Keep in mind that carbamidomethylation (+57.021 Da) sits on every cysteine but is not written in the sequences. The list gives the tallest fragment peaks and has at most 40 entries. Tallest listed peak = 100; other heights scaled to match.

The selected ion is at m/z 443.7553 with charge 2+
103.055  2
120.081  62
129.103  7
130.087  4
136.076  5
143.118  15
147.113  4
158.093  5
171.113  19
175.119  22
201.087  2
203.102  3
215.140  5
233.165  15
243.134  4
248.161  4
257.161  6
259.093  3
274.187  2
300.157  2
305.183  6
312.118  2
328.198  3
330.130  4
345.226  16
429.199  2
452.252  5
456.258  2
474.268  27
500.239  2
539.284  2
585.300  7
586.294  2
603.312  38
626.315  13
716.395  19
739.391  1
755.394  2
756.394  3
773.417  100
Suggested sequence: IGLEEAVR (prob. 99%)
PTMs: none; Chemical formula: C38H67N11O13; Calculated mass: 885.4920 Da; Matched intensity: 69%; Cleavages seen: 7 of 7; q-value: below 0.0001; Observed mass: 885.496 Da
Annotated peaks:
143.118: a2
158.093: y1-NH3
171.113: b2
175.119: y1
201.087: EA internal
215.140: LE-CO internal
243.134: LE internal
257.161: y2-NH3
259.093: EE internal
274.187: y2
300.157: GLE internal
312.118: EEA-H2O internal
328.198: y3-NH3
330.130: EEA internal
345.226: y3
429.199: GLEE internal
456.258: y4-H2O
474.268: y4
585.300: y5-H2O
603.312: y5
716.395: y6
756.394: y7-NH3
773.417: y7
Likely interfering peptide: FISSFGTK, 2+, precursor 443.74. Ions: y1 147.113, y2 248.161, y3 305.183, y4 452.252, y5 539.284, y6 626.315

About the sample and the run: Sample details: material: cell pellet. Digest: trypsin. The mass spectrometer was Q Exactive.